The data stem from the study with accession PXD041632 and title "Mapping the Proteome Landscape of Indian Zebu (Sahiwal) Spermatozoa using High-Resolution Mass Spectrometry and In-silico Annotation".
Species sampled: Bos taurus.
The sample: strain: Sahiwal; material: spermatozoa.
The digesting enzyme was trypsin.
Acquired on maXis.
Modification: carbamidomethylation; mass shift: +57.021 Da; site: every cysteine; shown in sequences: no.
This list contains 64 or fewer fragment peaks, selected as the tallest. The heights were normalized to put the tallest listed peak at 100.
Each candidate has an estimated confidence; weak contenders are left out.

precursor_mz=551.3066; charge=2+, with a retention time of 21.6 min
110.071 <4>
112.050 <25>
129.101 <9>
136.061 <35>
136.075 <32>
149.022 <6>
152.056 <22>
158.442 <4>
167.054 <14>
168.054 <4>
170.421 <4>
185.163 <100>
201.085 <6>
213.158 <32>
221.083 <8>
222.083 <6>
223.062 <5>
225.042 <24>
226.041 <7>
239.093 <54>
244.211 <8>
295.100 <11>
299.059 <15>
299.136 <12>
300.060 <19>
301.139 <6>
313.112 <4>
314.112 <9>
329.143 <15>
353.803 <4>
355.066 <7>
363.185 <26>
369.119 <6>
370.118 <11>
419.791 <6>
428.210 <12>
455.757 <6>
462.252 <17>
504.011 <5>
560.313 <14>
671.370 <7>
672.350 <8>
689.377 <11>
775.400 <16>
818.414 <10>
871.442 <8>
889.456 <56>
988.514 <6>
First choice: LVAEQVVSEK (high, 99%)
Chemical formula: C48H84N12O17
Backbone bonds with an ion: 6 of 9
Organism: Bos taurus
Measured neutral mass: 1100.599 Da
Peak labels:
y(1)-H2O: 129.10
a(2): 185.16
b(2): 213.16
int AEQ: 329.14
y(3): 363.19
int VAEQ: 428.21
y(4): 462.25
y(6)-H2O: 671.37
y(6)-NH3: 672.35
y(6): 689.38
y(7): 818.41
y(8)-H2O: 871.44
y(8): 889.46
y(9): 988.51